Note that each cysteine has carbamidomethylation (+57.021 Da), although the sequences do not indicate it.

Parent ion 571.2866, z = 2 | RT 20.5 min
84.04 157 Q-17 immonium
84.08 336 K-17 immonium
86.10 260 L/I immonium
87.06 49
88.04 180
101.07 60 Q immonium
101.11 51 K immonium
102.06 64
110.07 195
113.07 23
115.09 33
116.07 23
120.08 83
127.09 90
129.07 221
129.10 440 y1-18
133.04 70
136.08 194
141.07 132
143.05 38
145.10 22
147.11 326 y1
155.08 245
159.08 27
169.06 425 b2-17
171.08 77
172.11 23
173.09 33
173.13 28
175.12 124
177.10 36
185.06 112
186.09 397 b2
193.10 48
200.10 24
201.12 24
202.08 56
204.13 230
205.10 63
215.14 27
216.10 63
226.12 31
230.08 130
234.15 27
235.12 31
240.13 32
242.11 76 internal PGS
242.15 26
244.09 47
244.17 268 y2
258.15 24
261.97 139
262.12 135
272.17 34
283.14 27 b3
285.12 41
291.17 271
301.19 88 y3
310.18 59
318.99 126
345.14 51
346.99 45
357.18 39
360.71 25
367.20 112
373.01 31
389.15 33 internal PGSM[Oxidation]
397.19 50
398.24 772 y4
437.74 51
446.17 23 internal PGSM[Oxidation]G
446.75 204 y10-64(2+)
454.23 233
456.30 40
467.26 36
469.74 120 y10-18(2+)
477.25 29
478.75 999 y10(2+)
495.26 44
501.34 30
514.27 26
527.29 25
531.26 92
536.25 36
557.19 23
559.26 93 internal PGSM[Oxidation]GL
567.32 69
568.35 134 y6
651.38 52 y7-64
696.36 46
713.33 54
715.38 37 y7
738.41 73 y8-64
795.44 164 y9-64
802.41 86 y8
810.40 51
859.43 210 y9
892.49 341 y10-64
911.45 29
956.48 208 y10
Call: GQPGSM[Oxidation]GLPGPK
Posterior probability: 99%
Could also be: none
Mods: oxidation on M6; Monoisotopic mass: 1140.5597 Da; Matched intensity: 56%; Bond coverage: 9 of 11; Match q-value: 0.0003; Protein: Collagen type V alpha 2 chain (COL5A2, A0A8C0N620); Residues: 609-620; Taxon: Canis lupus; Neutral mass: 1140.559 Da

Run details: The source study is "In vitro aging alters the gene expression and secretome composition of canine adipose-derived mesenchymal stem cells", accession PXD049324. The sample was taken from Canis lupus familiaris. Conditions of this sample: strain: adipose-derived mesenchymal stem cells; material: secretome (conditioned culture medium); health: healthy donor; medium: serum-free DMEM low glucose, 48 h; extract: TCA/deoxycholate protein precipitation, trypsin digest. The protein sample was treated with trypsin for digestion. Measurements were performed with Q Exactive Plus as the instrument.